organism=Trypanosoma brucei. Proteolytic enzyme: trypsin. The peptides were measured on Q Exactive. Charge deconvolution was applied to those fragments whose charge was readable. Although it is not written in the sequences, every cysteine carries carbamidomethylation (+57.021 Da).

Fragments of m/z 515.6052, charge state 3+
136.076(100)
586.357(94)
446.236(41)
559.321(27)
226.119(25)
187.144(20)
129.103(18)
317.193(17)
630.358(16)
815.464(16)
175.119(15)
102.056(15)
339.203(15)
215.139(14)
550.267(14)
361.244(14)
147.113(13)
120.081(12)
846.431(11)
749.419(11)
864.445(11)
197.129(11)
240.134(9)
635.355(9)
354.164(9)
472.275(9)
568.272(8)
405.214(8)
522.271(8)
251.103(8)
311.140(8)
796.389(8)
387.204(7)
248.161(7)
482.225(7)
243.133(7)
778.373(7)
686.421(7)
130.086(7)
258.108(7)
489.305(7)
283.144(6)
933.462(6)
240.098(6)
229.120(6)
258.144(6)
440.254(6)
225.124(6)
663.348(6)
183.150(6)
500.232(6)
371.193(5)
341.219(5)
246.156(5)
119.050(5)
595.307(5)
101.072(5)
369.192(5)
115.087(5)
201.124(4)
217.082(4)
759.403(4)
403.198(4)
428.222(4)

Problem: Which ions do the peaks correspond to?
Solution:
ion	m/z
Imm-Q	101.072
a1+	102.056
Imm-F	120.081
y1-H2O+	129.103
y1-NH3+	130.086
Imm-Y	136.076
y1+	147.113
int. LT-CO	187.144
int. LT-H2O	197.129
int. ID-CO	201.124
int. LT	215.139
int. PQ	226.119
int. ID	229.120
b2-H2O+	240.134
y2+	248.161
b2+	258.144
int. FY-CO	283.144
int. FY	311.140
int. PQL	339.203
y3+	361.244
b3-H2O+	387.204
b3+	405.214
int. PQLT	440.254
y4-NH3+	472.275
y4+	489.305
b4-H2O+	550.267
b4+	568.272
y5+	586.357
b5-H2O+	663.348
y6+	749.419
b6-H2O+	778.373
b6+	796.389
y7-H2O+	846.431
y7+	864.445

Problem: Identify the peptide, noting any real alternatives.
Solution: EKFYIDYPQLTK, probability 0.99

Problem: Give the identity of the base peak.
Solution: The peak at m/z 136.076 is the ion Imm-Y, which here means the immonium ion of tyrosine.